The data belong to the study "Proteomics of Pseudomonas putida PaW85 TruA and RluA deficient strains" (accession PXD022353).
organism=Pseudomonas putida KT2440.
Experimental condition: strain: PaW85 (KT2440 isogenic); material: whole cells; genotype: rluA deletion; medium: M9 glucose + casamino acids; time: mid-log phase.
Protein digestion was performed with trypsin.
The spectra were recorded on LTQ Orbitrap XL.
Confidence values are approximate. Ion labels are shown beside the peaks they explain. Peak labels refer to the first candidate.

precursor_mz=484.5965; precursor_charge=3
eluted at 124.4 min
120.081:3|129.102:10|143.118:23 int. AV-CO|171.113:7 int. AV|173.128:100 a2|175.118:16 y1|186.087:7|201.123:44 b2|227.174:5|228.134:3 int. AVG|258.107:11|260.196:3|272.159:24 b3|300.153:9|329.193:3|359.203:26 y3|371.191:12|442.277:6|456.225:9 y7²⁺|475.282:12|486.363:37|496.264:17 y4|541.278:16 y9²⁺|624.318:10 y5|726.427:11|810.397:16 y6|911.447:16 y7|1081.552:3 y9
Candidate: SLAVGLTWQHPSR
Certainty: 99%
Molecular formula: C65H102N20O18; Calculated mass: 1450.7681 Da; Error: -0.3 ppm; Share of listed intensity explained: 72%; Bond coverage: 9 of 12; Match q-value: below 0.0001; Source protein: Phenylalanine--tRNA ligase beta subunit (pheT, Q88K22); Species: Pseudomonas putida; Precursor neutral mass: 1450.768 Da